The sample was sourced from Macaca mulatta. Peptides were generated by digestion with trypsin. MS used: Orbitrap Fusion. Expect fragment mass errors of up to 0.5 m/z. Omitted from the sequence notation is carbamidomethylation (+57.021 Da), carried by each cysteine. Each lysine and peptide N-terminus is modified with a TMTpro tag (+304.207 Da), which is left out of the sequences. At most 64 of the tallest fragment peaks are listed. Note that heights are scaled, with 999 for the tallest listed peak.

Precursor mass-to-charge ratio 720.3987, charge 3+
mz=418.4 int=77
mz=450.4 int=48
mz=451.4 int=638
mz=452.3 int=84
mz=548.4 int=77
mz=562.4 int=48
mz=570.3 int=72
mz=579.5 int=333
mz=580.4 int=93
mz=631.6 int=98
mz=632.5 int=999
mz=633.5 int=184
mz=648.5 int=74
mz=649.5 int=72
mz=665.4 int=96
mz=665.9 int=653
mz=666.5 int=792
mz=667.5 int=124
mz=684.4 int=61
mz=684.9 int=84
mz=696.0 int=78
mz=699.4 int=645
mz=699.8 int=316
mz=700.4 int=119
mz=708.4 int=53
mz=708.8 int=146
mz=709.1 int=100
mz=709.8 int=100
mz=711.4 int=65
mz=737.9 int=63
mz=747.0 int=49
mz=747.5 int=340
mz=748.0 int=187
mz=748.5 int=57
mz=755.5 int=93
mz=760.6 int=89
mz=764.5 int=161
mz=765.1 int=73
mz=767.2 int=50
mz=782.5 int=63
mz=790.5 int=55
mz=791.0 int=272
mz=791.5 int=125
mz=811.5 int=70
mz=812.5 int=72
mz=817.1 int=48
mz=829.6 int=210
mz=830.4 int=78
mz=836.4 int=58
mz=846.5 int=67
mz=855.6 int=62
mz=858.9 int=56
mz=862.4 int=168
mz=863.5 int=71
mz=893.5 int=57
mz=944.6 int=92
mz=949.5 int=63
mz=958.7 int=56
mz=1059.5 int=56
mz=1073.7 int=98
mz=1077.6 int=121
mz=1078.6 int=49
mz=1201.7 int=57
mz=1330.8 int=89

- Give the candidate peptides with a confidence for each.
  ITIPSQEQEYSQK (secure, 99%)

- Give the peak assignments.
  632.5 b3+; 666.5 y3+; 665.9 b9++; 451.4 y1+; 747.5 b10++; 579.5 y2+; 791.0 b11++; 829.6 y4+; 633.5 b3+ iso1; 764.5 y10++; 667.5 y3+ iso1; 1073.7 b7+; 755.5 y10-H2O++; 580.4 y2+ iso1; 944.6 b6+; 1330.8 b9+; 452.3 y1+ iso1; 830.4 y4+ iso1; 418.4 b1+; 648.5 y3-H2O+; 811.5 y4-H2O+; 1201.7 b8+; 958.7 y5+; 562.4 y2-NH3+

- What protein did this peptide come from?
  Semenogelin II (A0A5F8AN13), residues 444 to 456; number of other genes with the same peptide: 1.

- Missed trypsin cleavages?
  Missed cleavages: none.